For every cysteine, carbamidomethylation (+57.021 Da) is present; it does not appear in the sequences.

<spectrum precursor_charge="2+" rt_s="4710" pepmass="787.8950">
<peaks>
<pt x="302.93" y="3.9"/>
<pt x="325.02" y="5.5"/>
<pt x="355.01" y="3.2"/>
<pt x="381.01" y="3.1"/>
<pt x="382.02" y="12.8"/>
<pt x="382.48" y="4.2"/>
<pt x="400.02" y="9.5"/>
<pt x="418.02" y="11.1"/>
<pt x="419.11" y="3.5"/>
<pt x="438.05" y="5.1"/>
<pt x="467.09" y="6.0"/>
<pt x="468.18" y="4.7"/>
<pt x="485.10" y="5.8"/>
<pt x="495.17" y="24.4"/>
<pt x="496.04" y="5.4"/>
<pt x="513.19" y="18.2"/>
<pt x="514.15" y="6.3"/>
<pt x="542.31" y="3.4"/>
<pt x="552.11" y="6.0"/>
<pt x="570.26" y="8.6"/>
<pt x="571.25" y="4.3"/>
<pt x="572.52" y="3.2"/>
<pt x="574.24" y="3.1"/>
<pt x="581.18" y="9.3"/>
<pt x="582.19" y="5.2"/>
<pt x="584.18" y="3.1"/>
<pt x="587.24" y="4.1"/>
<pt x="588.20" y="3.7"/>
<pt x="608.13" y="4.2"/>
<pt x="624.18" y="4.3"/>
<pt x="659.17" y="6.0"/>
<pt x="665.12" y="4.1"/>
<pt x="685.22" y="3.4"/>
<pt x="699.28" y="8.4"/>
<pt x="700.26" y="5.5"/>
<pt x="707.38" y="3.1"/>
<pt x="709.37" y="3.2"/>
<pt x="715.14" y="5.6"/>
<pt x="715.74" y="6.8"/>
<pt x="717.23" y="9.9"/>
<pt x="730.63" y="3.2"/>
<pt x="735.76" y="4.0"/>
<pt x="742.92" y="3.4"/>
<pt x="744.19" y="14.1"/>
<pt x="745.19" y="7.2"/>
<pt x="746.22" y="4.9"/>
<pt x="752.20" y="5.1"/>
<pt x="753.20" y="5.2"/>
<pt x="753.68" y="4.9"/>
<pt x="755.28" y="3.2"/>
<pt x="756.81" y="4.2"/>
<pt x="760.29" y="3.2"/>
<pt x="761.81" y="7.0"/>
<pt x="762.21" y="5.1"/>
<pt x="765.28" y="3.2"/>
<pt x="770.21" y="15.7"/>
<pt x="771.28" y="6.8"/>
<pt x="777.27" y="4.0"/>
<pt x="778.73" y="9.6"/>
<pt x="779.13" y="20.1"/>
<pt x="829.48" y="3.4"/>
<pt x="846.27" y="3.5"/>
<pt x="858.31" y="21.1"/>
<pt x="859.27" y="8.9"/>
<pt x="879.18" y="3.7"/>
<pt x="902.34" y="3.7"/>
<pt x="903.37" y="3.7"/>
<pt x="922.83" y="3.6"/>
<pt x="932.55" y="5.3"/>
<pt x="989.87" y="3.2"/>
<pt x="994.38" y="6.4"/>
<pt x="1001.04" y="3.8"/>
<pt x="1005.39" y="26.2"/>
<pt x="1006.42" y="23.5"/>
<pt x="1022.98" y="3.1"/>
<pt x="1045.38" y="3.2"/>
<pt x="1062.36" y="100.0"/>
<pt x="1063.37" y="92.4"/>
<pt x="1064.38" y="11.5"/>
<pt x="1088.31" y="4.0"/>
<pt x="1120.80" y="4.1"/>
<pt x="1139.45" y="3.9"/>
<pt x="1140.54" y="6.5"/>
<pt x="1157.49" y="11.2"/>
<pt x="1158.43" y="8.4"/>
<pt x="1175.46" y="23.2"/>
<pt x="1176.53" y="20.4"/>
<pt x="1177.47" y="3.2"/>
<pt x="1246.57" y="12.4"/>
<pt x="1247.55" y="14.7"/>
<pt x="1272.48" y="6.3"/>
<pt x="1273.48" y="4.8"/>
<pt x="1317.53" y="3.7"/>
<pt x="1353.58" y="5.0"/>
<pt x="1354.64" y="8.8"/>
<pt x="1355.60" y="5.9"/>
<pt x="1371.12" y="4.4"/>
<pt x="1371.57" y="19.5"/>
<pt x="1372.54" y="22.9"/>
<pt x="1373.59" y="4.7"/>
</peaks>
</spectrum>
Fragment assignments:
mz,ion
418.02,y4
581.18,y5 +Y
744.19,y6 +Y
858.31,y7 +N
1005.39,y8 +F
1062.36,y9 +G
1175.46,y10 +L
1246.57,y11 +A
1317.53,y12 +A
400.02,b5
513.19,b6 +L
570.26,b7 +G
717.23,b8 +F
994.38,b10 +NY
1157.49,b11 +Y
1272.48,b12 +D
1371.57,b13 +V
1045.38,y9-NH3
382.02,b5-H2O
495.17,b6-H2O
552.11,b7-H2O
699.28,b8-H2O
1139.45,b11-H2O
1353.58,b13-H2O
485.10,a6
778.73,prec-H2O^2+
419.11,y4 13C
496.04,b6-H2O 13C
514.15,b6 13C
571.25,b7 13C
745.19,y6 13C
859.27,y7 13C
1176.53,y10 13C
1273.48,b12 13C
Ranking:
1. GSIAALGFNYYDVGK | very high
Molecular formula: C73H107N17O22
Theoretical neutral mass: 1573.7777 Da
Precursor error: -1.4 ppm
Matched intensity: 49%

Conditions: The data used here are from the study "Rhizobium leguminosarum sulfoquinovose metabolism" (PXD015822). Source species: Rhizobium cf. leguminosarum. Experimental condition: material: whole cell lysate; treatment: sulfoquinovose. Proteins were proteolysed with trypsin. Note that the data were acquired on LTQ Orbitrap Elite with CID fragmentation. Expect fragment mass errors of up to 0.5 m/z.